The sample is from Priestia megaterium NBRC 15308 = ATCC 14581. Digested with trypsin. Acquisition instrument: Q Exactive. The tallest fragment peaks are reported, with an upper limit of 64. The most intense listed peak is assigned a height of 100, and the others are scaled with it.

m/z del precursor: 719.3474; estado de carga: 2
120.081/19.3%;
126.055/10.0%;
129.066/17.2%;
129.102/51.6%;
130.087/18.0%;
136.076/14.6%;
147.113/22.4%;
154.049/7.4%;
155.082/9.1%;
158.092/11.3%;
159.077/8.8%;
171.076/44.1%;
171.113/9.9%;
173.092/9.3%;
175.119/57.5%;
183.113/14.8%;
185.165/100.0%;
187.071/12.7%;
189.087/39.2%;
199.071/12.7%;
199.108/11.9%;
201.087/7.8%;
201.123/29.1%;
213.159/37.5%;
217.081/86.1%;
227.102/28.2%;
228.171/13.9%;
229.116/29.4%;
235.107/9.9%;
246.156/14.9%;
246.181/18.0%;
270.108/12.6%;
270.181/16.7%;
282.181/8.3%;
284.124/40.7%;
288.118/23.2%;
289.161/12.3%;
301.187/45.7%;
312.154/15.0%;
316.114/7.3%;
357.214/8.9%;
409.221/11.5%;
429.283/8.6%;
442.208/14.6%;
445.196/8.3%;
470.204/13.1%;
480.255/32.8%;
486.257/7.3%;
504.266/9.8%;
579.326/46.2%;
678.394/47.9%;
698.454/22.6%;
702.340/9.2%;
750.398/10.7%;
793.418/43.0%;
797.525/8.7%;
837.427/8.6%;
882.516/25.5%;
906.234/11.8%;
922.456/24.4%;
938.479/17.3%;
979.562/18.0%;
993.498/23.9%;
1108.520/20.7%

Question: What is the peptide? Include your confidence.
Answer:
* TDLDAEDVVAYAR [firm, 99%]

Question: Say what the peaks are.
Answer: 175.119 = y1 | 246.156 = y2 | 409.221 = y3 | 480.255 = y4 | 579.326 = y5 | 678.394 = y6 | 793.418 = y7 | 922.456 = y8 | 993.498 = y9 | 1108.520 = y10 | 217.081 = b2 | 445.196 = b4 | 158.092 = y1-17 | 199.071 = b2-18 | 312.154 = b3-18 | 189.087 = a2 | 270.181 = int. VVA | 316.114 = int. DAE | 136.076 = Y immonium

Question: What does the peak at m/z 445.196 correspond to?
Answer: m/z 445.196 represents b4, namely the first 4 residues (TDLD), charge 1+.

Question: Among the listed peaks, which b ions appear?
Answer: b2 and b4.

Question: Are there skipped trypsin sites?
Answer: Missed sites: 0.